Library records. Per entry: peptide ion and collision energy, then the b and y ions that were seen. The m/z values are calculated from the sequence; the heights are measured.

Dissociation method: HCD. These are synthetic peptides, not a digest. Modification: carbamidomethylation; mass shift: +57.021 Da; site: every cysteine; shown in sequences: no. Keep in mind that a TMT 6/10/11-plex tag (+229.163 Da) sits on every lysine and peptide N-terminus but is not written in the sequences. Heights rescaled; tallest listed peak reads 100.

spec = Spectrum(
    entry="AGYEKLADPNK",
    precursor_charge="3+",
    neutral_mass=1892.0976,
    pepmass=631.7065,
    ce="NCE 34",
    m_z=[301.207,376.276,490.319,504.300,521.292,560.842,587.371,596.361,622.392,650.335,653.874,686.914,702.398,759.422,768.445,773.435,796.956,1306.741],
    abundance=[3.00,5.00,3.00,5.00,2.00,6.00,60.01,6.00,3.00,2.00,100.00,1.00,4.00,2.00,2.00,2.00,3.00,1.00],
    label=["b1","y1","y2","b5++","b3","b6++","y3","b7++","y7++","b4","b8++","y8++","y4","b10++","y9++","y5","y10++","b8"]
)

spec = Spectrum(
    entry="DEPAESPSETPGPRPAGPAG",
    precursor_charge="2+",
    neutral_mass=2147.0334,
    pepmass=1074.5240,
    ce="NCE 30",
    m_z=[244.129,301.151,345.197,469.241,474.240,571.292,642.330,722.394,771.372,837.908,840.407,858.404,876.469,924.452,952.963,977.516,1037.008,1042.489,1171.532,1272.579,1290.644,1377.676,1506.718,1577.755,1674.808,1803.851],
    abundance=[3.00,3.00,54.98,12.00,100.00,5.00,16.00,4.00,52.98,6.00,26.00,31.01,32.01,8.00,8.00,33.01,8.00,5.00,27.00,17.00,37.01,37.01,7.00,5.00,49.00,10.00],
    label=["y3","y4","b1","y6","b2","b3","b4","y8","b5","y18++","b14++","b6","y10","b16++","b17++","y11","b19++","b8","b9","b10","y14","y15","y16","y17","y18","y19"]
)

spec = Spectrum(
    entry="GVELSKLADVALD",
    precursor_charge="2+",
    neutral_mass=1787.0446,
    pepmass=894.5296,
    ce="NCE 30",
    m_z=[247.129,287.192,386.260,515.303,536.842,593.384,628.387,628.903,686.416,715.419,735.950,771.469,828.011,1160.672,1273.756,1402.799],
    abundance=[1.00,2.00,4.00,6.00,5.00,9.00,4.00,11.00,100.00,2.00,43.99,75.98,49.00,2.00,2.00,1.00],
    label=["y2","b1","b2","b3","b6++","b7++","b4","b8++","b9++","b5","b10++","b11++","b12++","y9","y10","y11"]
)

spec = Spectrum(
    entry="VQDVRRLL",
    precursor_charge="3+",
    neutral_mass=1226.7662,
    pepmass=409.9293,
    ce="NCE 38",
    m_z=[132.102,245.186,279.198,328.732,329.239,401.287,414.250,450.275,457.297,572.324],
    abundance=[5.00,1.00,2.00,100.00,52.00,5.00,2.00,2.00,13.00,48.00],
    label=["y1","y2","y4++","y5++","b1","y3","b5++","y7++","b2","b3"]
)

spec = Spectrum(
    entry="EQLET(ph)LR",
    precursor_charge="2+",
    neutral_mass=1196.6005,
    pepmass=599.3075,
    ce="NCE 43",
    m_z=[175.119,288.203,359.213,487.271,600.355,729.398],
    abundance=[100.00,38.99,39.99,66.02,34.01,18.01],
    label=["y1","y2","b1","b2","b3","b4"]
)

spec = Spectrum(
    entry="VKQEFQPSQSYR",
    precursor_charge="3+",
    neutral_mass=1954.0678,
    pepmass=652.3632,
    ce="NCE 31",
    m_z=[175.119,329.239,338.182,343.752,369.182,407.781,425.214,472.302,545.837,553.273,609.866,640.305,658.392,686.497,701.908,737.358,765.938,809.454,813.925,865.416,890.985,943.598,1012.485,1090.666,1141.527,1218.725,1269.586],
    abundance=[23.00,10.00,3.00,11.00,7.00,11.00,4.00,49.00,33.01,2.00,100.00,5.00,2.00,1.00,10.00,60.01,12.00,15.00,21.00,12.00,14.00,3.00,18.01,4.00,5.00,6.00,5.00],
    label=["y1","b1","y2","b2++","y6++","b3++","y3","b4++","b5++","y4","b6++","y5","b7++","b2","b8++","y6","b9++","b10++","y11++","y7","b11++","b4","y8","b5","y9","b6","y10"]
)

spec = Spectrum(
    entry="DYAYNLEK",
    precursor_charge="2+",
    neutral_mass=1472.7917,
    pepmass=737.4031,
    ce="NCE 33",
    m_z=[345.197,376.276,505.318,508.260,579.298,618.402,732.445,742.361,856.404,895.509,966.546,969.488,1098.531,1129.609],
    abundance=[100.00,89.99,39.99,49.00,68.99,33.01,47.00,40.99,36.01,32.01,24.00,21.00,23.00,22.00],
    label=["b1","y1","y2","b2","b3","y3","y4","b4","b5","y5","y6","b6","b7","y7"]
)

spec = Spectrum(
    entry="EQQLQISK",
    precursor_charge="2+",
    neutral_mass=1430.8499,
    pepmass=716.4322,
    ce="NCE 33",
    m_z=[359.213,376.276,463.308,487.271,576.392,615.330,704.450,728.414,817.534,856.473,945.593,969.557,1056.589,1073.652],
    abundance=[74.02,79.00,100.00,54.00,52.98,68.99,62.01,62.01,54.00,73.00,22.00,58.98,34.01,35.01],
    label=["b1","y1","y2","b2","y3","b3","y4","b4","y5","b5","y6","b6","b7","y7"]
)

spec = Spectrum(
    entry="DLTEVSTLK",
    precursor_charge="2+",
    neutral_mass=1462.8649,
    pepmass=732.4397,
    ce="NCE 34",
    m_z=[345.197,376.276,458.281,489.360,559.329,590.407,677.440,688.371,776.508,787.440,874.472,905.551,975.520,1006.598,1088.604,1119.682],
    abundance=[100.00,89.01,46.00,30.00,35.01,29.00,74.02,87.99,45.00,47.00,26.00,25.00,18.99,37.01,18.99,25.00],
    label=["b1","y1","b2","y2","b3","y3","y4","b4","y5","b5","b6","y6","b7","y7","b8","y8"]
)

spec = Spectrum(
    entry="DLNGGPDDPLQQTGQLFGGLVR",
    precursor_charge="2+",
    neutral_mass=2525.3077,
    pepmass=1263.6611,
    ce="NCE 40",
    m_z=[175.119,274.187,345.197,387.271,444.293,458.281,501.314,572.324,629.346,648.383,686.367,761.467,783.420,889.525,898.447,946.547,1013.474,1047.595,1110.526,1175.653,1223.611,1303.712,1351.669,1416.796,1513.849,1628.875,1954.998],
    abundance=[25.00,5.00,100.00,2.00,7.00,31.01,16.00,41.99,24.00,11.00,28.00,9.00,2.00,3.00,29.00,14.00,66.02,13.00,2.00,12.00,7.00,8.00,2.00,3.00,75.98,8.00,1.00],
    label=["y1","y2","b1","y3","y4","b2","y5","b3","b4","y6","b5","y7","b6","y8","b7","y9","b8","y10","b9","y11","b10","y12","b11","y13","y14","y15","y19"]
)